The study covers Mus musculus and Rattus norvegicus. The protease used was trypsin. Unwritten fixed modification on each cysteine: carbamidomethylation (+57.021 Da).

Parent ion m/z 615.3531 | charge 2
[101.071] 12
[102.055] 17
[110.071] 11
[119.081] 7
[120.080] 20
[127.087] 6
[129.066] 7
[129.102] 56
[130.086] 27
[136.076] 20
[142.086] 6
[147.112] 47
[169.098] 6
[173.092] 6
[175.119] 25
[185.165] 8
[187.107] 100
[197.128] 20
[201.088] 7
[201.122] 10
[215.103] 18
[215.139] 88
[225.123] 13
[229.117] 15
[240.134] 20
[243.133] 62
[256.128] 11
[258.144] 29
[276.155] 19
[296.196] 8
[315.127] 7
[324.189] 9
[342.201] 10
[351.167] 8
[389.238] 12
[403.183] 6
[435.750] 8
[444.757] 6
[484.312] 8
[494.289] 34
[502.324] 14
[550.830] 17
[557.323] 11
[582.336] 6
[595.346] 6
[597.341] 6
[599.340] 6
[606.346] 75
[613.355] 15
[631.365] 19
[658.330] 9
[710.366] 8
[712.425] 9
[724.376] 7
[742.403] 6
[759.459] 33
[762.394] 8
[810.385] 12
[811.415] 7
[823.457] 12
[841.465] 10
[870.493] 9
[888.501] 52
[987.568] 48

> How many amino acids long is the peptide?
10 amino acid residues.

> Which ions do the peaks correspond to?
y1 +K 147.112, y2 +E 276.155, y3 +L 389.238, y4 +L 502.324, y5 +E 631.365, y6 +K 759.459, y7 +E 888.501, y7^2+ 444.757, y8 +V 987.568, y8^2+ 494.289, y9^2+ +L 550.830, b2 +EL 243.133, b3 +V 342.201, b5 +EK 599.340, b7 +EL 841.465, y1-H2O 129.102, y1-NH3 130.086, y2-H2O 258.144, y4-H2O 484.312, y5-H2O 613.355, y7-H2O 870.493, y7-H2O^2+ 435.750, b2-H2O 225.123, b3-H2O 324.189, b6-H2O 710.366, b7-H2O 823.457, a1 102.055, a2 215.139, p-H2O^2+ 606.346, int. VE-CO 201.122, int. VE 229.117

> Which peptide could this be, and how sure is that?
{"ELVEKELLEK": "99%"}